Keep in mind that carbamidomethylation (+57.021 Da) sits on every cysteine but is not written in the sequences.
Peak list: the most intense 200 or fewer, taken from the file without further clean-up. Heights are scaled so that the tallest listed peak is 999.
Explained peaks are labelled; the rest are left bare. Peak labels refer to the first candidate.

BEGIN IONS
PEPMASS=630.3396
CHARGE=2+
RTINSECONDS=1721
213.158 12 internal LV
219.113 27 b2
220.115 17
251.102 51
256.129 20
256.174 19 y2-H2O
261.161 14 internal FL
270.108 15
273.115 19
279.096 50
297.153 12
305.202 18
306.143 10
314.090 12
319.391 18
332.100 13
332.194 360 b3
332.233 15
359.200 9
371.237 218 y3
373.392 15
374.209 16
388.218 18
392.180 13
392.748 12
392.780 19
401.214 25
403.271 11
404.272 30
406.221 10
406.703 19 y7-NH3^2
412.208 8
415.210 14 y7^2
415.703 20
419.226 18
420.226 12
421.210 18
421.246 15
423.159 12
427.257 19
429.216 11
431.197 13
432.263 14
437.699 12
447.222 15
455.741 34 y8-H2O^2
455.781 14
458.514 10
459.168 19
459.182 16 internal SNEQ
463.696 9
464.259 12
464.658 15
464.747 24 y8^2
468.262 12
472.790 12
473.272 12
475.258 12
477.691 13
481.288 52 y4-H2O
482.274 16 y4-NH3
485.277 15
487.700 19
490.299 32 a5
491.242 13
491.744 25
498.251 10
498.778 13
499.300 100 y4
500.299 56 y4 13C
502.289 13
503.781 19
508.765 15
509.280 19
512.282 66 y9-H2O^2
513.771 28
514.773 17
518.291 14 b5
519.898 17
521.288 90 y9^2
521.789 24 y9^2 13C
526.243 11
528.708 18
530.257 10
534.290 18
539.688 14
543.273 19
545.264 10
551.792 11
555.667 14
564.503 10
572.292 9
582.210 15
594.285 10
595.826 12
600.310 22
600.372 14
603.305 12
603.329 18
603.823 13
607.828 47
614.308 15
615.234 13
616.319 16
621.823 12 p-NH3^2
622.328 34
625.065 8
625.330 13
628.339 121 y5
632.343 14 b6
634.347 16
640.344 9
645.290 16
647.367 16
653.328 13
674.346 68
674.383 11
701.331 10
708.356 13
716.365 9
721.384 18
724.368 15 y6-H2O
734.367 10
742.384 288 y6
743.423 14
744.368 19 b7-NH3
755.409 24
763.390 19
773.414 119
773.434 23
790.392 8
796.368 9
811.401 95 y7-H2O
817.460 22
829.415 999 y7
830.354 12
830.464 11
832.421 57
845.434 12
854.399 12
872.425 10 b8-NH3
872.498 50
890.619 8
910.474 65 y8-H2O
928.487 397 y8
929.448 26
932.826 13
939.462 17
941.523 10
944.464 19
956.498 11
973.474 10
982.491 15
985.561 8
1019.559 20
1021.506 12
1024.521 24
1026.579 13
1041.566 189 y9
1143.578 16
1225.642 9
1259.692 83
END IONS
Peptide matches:
1. AFLVSNEQPVR (99%)
PTMs: none | Molecular formula: C56H90N16O17 | Monoisotopic mass: 1258.6670 Da | Error: -1.9 ppm | Intensity explained: 60% | Organism: Caulobacter vibrioides | Measured neutral mass: 1258.665 Da | Residues whose order the peaks leave open: A1-F2, P9-R11

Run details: organism=Caulobacter vibrioides NA1000. Enzyme: trypsin. Instrument used: timsTOF Pro.